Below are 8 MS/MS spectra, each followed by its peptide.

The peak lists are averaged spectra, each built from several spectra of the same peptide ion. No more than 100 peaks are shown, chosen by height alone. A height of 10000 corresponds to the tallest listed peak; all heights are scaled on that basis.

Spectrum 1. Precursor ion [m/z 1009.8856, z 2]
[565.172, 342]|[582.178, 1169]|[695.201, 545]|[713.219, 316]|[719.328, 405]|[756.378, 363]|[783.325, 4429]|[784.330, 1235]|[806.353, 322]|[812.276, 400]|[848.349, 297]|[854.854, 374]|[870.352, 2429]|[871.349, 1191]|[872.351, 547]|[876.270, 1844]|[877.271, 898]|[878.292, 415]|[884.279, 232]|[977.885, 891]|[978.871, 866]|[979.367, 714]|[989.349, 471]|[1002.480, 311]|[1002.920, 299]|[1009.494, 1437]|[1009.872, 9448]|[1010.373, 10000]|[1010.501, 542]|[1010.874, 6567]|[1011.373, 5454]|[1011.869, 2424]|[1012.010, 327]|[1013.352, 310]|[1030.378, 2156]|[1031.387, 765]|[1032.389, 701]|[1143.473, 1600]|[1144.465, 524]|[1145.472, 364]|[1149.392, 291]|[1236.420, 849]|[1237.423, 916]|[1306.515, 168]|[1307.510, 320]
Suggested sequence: M[Oxidation]GFDDMYLC[Carbamidomethyl]SPGGM[Oxidation]YDK [good, 85%]; else something unlisted [speculative, 15%]
Mods: oxidation on M1, carbamidomethylation on C9 and oxidation on M14
Calculated mass: 2017.7566 Da
Peak assignments: {"1010.373": "prec++ M+1", "1009.872": "prec++", "1010.874": "prec++ M+2", "1011.373": "prec++ M+3", "783.325": "y7", "870.352": "y8", "1030.378": "y9", "876.270": "b7", "1143.473": "y10", "784.330": "y7 M+1", "871.349": "y8 M+1", "582.178": "b5", "1237.423": "b10 M+1", "877.271": "b7 M+1", "977.885": "prec-CH4SO++", "1236.420": "b10", "1031.387": "y9 M+1", "1032.389": "y9 M+2", "872.351": "y8 M+2", "695.201": "b6-H2O", "1144.465": "y10 M+1", "989.349": "b8", "719.328": "y7-CH4SO", "812.276": "b7-CH4SO", "1145.472": "y10 M+2", "806.353": "y8-CH4SO", "713.219": "b6", "1013.352": "y9-NH3", "1149.392": "b9", "1306.515": "y11"}

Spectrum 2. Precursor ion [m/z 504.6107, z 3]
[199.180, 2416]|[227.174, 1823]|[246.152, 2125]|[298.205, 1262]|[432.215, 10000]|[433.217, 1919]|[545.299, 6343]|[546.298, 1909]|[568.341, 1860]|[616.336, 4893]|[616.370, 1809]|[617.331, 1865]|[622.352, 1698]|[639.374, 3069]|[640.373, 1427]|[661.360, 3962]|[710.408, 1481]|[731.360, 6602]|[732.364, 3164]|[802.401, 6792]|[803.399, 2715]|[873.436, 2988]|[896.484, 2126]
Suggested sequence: LIAVGNAAADAIGEAR [firm, 99%]
Mods: none
Calculated mass: 1510.8104 Da
Peak assignments: {"432.215": "y4", "802.401": "y8", "731.360": "y7", "545.299": "y5", "616.336": "y6", "732.364": "y7 M+1", "639.374": "b7", "873.436": "y9", "803.399": "y8 M+1", "199.180": "a2", "896.484": "b10", "246.152": "y2", "433.217": "y4 M+1", "546.298": "y5 M+1", "617.331": "y6 M+1", "568.341": "b6", "227.174": "b2", "622.352": "b7-NH3", "710.408": "b8", "640.373": "b7 M+1", "298.205": "b3"}

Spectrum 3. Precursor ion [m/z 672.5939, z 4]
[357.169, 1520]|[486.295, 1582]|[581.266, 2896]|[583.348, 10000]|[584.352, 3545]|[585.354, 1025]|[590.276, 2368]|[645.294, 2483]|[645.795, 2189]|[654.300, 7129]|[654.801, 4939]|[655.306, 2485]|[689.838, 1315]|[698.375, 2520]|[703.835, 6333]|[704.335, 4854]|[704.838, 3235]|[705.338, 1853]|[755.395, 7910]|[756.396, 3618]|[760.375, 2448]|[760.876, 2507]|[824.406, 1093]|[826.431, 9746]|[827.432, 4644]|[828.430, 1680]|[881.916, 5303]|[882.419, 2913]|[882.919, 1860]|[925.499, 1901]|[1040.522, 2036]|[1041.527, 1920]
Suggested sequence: NVVHHSAGEFTQVLQDVAGDPTLPR [good, 90%]
Mods: none
Calculated mass: 2686.3463 Da
Peak assignments: {"583.348": "y5", "826.431": "y8", "755.395": "y7", "654.300": "b12++", "703.835": "b13++", "881.916": "b16++", "654.801": "b12++ M+1", "704.335": "b13++ M+1", "827.432": "y8 M+1", "756.396": "y7 M+1", "584.352": "y5 M+1", "704.838": "b13++ M+2", "882.419": "b16++ M+1", "581.266": "b11-H2O++", "698.375": "y6", "760.876": "b14++ M+1", "655.306": "b12++ M+2", "645.294": "b12-H2O++", "760.375": "b14++", "590.276": "b11++", "645.795": "b12-H2O++ M+1", "1040.522": "y10", "1041.527": "y10 M+1", "925.499": "y9", "882.919": "b16++ M+2", "705.338": "b13++ M+3", "828.430": "y8 M+2", "486.295": "y4", "357.169": "int. LQD", "824.406": "b15++", "585.354": "y5 M+2"}

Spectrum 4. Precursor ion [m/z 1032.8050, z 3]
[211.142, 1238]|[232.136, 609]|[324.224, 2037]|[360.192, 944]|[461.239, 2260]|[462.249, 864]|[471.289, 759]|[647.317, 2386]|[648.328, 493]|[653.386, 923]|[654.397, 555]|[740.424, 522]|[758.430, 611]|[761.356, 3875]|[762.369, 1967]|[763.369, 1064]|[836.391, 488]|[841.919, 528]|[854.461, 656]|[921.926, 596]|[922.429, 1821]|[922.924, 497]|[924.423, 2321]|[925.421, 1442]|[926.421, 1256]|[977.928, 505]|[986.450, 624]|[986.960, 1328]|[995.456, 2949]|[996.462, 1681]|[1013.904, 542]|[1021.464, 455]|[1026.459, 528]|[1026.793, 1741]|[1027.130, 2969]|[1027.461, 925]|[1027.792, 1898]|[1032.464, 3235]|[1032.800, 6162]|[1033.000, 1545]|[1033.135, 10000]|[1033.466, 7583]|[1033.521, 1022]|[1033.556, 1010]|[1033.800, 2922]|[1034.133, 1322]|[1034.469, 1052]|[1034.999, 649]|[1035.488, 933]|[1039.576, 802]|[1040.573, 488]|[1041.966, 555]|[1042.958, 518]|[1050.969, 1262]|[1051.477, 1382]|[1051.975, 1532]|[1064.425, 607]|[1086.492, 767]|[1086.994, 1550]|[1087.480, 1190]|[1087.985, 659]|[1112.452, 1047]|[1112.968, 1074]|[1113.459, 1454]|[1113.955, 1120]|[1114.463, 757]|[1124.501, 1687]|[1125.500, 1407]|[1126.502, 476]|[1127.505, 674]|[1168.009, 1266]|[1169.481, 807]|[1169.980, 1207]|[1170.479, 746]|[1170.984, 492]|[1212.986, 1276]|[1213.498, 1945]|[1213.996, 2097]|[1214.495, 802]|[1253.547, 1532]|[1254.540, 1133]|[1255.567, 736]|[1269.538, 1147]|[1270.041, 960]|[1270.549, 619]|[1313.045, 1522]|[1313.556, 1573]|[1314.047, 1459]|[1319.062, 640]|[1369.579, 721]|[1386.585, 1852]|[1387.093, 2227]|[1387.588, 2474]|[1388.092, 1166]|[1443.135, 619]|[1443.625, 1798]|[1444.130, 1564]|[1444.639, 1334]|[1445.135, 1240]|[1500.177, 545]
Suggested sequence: PIIFSLSN[Deamidated]PTSHSEC[Carbamidomethyl]TAEEAYNWTQGR [firm, 99%]
Mods: deamidation on N8 and carbamidomethylation on C15
Calculated mass: 3095.3931 Da
Peak assignments: {"1033.135": "prec+++ M+1", "1033.466": "prec+++ M+2", "1032.800": "prec+++", "761.356": "y6", "1027.130": "prec-H2O+++ M+1", "995.456": "y8", "1033.800": "prec+++ M+3", "647.317": "y5", "924.423": "y7", "461.239": "y4", "324.224": "b3", "762.369": "y6 M+1", "1027.792": "prec-H2O+++ M+3", "922.429": "b17++", "1443.625": "y25++", "1026.793": "prec-H2O+++", "1124.501": "y9", "996.462": "y8 M+1", "1444.130": "y25++ M+1", "1086.994": "b20++", "1253.547": "y10", "1113.459": "y19++ M+2", "925.421": "y7 M+1", "1125.500": "y9 M+1", "1444.639": "y25++ M+2", "986.960": "b18++", "926.421": "y7 M+2", "1445.135": "y25++ M+3", "211.142": "b2", "1087.480": "b20++ M+1", "1254.540": "y10 M+1", "1113.955": "y19++ M+3", "1112.968": "y19++ M+1", "763.369": "y6 M+2", "1112.452": "y19++", "360.192": "y3", "1027.461": "prec-H2O+++ M+2", "653.386": "b6-H2O", "462.249": "y4 M+1", "471.289": "b4", "1087.985": "b20++ M+2", "758.430": "b7", "232.136": "y2", "654.397": "b6-H2O M+1", "1500.177": "y26++", "740.424": "b7-H2O", "977.928": "b18-H2O++", "922.924": "b17++ M+1", "648.328": "y5 M+1", "836.391": "b15++", "1126.502": "y9 M+2"}

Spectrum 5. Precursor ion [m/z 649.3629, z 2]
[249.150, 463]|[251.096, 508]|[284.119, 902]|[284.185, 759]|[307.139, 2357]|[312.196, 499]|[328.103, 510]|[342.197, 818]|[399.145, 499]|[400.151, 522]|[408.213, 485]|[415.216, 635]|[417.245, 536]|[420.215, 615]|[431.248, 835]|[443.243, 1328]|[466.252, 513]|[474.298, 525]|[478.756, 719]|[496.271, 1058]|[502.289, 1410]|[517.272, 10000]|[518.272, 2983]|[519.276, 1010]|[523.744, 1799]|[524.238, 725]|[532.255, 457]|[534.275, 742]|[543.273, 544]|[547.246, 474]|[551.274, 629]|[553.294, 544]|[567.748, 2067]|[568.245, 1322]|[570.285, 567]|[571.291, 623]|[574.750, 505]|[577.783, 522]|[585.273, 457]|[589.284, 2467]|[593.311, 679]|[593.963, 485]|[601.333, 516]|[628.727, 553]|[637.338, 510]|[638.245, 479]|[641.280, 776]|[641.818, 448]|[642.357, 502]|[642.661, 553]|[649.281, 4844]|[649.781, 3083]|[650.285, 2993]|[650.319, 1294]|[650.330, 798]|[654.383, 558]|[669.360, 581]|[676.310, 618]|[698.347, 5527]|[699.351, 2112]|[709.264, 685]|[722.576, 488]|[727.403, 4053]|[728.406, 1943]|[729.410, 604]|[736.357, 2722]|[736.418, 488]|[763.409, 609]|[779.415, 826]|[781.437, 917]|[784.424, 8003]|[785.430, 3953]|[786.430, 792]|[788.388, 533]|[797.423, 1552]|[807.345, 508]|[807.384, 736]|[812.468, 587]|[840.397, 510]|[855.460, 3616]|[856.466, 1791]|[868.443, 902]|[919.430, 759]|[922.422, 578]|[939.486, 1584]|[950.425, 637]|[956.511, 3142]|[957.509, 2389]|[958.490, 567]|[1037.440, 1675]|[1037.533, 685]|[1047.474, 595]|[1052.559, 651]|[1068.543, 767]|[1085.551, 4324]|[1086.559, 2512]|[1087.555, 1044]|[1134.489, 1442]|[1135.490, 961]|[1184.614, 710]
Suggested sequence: LVETAGPIPIC[Carbamidomethyl]K [firm, 99%]
Mods: carbamidomethylation on C11
Calculated mass: 1296.7112 Da
Peak assignments: {"517.272": "y4", "784.424": "y7", "1085.551": "y10", "727.403": "y6", "785.430": "y7 M+1", "855.460": "y8", "956.511": "y9", "518.272": "y4 M+1", "1086.559": "y10 M+1", "957.509": "y9 M+1", "307.139": "y2", "728.406": "y6 M+1", "856.466": "y8 M+1", "939.486": "y9-NH3", "443.243": "b4", "496.271": "b5-H2O", "1087.555": "y10 M+2", "519.276": "y4 M+2", "781.437": "b8", "342.197": "b3", "786.430": "y7 M+2", "534.275": "y10-H2O++", "478.756": "y9++", "1184.614": "y11", "571.291": "b6", "420.215": "y3", "763.409": "b8-H2O", "729.410": "y6 M+2", "543.273": "y10++", "553.294": "b6-H2O"}

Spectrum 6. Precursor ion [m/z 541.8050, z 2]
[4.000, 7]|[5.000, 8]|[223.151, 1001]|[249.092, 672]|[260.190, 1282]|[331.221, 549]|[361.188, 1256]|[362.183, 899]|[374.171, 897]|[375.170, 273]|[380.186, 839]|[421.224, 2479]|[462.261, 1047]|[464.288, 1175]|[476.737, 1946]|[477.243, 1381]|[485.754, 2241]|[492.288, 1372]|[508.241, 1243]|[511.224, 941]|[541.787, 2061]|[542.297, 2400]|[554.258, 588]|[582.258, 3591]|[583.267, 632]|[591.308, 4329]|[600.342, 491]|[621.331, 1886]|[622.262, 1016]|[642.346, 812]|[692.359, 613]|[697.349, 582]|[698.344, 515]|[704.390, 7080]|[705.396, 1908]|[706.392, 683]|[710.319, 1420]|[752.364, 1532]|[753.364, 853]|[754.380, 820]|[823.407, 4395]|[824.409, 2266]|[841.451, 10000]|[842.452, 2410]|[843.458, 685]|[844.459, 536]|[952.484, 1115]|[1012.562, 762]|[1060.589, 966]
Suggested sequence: LQHIEMALK [firm, 99%]
Mods: none
Calculated mass: 1081.5954 Da
Peak assignments: {"841.451": "y7", "704.390": "y6", "823.407": "b7", "591.308": "y5", "421.224": "y7++", "842.452": "y7 M+1", "824.409": "b7 M+1", "476.737": "y8-NH3++", "705.396": "y6 M+1", "621.331": "b5", "752.364": "b6", "477.243": "y8-NH3++ M+1", "492.288": "b4", "260.190": "y2", "361.188": "b3-H2O", "508.241": "int. QHIE", "464.288": "a4", "952.484": "y8-NH3", "462.261": "y4", "511.224": "int. HIEM", "362.183": "b3-NH3", "374.171": "int. IEM", "753.364": "b6 M+1", "380.186": "int. HIE", "754.380": "b6 M+2", "843.458": "y7 M+2", "706.392": "y6 M+2", "331.221": "y3", "844.459": "y7 M+3", "375.170": "int. IEM M+1"}

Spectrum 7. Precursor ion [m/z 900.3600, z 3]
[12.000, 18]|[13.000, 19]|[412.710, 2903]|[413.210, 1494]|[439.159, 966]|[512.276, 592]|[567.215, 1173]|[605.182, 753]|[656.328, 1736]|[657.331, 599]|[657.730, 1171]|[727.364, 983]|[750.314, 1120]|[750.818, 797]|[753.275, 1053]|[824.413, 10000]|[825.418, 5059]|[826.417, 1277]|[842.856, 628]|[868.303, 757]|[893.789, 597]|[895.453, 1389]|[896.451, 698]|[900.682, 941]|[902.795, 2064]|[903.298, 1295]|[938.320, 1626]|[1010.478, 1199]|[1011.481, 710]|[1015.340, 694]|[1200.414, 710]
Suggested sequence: M[Oxidation]YQGAGEDM[Oxidation]GGAGGMDEDAPAGSGGPGPK [good, 85%]; else something unlisted [speculative, 15%]
Mods: oxidation on M1 and oxidation on M9
Calculated mass: 2698.0581 Da
Peak assignments: {"824.413": "y10", "825.418": "y10 M+1", "412.710": "y10++", "656.328": "y8", "413.210": "y10++ M+1", "895.453": "y11", "826.417": "y10 M+2", "1010.478": "y12", "567.215": "b5", "750.314": "y17++", "753.275": "b7", "727.364": "y9", "439.159": "b3", "750.818": "y17++ M+1", "868.303": "b8", "1011.481": "y12 M+1", "1200.414": "b12", "896.451": "y11 M+1", "1015.340": "b9", "842.856": "y20++", "657.331": "y8 M+1", "512.276": "y6"}

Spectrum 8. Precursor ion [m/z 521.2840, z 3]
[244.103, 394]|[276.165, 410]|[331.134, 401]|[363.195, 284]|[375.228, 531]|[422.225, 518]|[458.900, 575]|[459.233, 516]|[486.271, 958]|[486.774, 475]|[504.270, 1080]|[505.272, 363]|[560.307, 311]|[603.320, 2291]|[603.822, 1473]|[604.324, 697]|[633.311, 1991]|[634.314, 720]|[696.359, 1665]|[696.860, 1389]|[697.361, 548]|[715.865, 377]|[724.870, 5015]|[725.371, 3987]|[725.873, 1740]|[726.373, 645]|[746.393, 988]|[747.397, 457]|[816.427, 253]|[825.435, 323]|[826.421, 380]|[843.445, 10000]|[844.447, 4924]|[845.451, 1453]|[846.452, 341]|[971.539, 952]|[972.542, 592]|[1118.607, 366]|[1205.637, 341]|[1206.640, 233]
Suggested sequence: LGWSFKPIEESLR [firm, 99%]
Mods: none
Calculated mass: 1560.8300 Da
Peak assignments: {"843.445": "y7", "724.870": "y12++", "844.447": "y7 M+1", "725.371": "y12++ M+1", "603.320": "y10++", "633.311": "y5", "725.873": "y12++ M+2", "696.359": "y11++", "603.822": "y10++ M+1", "845.451": "y7 M+2", "696.860": "y11++ M+1", "504.270": "y4", "746.393": "y6", "486.271": "y8++", "971.539": "y8", "634.314": "y5 M+1", "604.324": "y10++ M+2", "726.373": "y12++ M+3", "972.542": "y8 M+1", "697.361": "y11++ M+2", "375.228": "y3", "422.225": "y7++", "486.774": "y8++ M+1", "747.397": "y6 M+1", "276.165": "int. FK", "331.134": "int. GWS", "244.103": "int. GW", "826.421": "y7-NH3", "715.865": "y12-H2O++", "1118.607": "y9", "505.272": "y4 M+1", "1205.637": "y10", "846.452": "y7 M+3", "825.435": "y7-H2O", "363.195": "int. SFK", "816.427": "b7", "1206.640": "y10 M+1"}

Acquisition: This sample is of Zea mays origin. Fragmentation | CID.